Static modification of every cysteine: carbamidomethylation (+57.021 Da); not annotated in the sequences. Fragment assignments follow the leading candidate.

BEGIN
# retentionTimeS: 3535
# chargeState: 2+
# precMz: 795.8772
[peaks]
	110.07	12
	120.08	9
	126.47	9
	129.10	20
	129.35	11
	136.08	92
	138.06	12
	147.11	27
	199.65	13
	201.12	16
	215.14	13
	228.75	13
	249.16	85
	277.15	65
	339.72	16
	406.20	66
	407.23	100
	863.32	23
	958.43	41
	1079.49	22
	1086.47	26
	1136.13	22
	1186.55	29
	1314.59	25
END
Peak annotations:
  147.11 y1
  407.23 y3
  958.43 y7
  1314.59 y10
  277.15 b2
  406.20 b3
  129.10 y1-H2O
  249.16 a2
  136.08 imm. Y
Candidate: YLEVQYECVPYK, probability 0.99
Mods: only the fixed ones
Elemental formula: C74H107N15O22S
Bonds covered: 5 of 11
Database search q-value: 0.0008
Protein match: Adhesion G protein-coupled receptor L3 (Adgrl3, Q80TS3)
Residues: 184-195
Neutral mass: 1589.740 Da

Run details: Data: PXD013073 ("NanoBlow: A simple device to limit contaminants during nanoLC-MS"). Sample source (organism): Mus musculus. Cleavage enzyme: trypsin. Instrument: Q Exactive (fragmentation by HCD).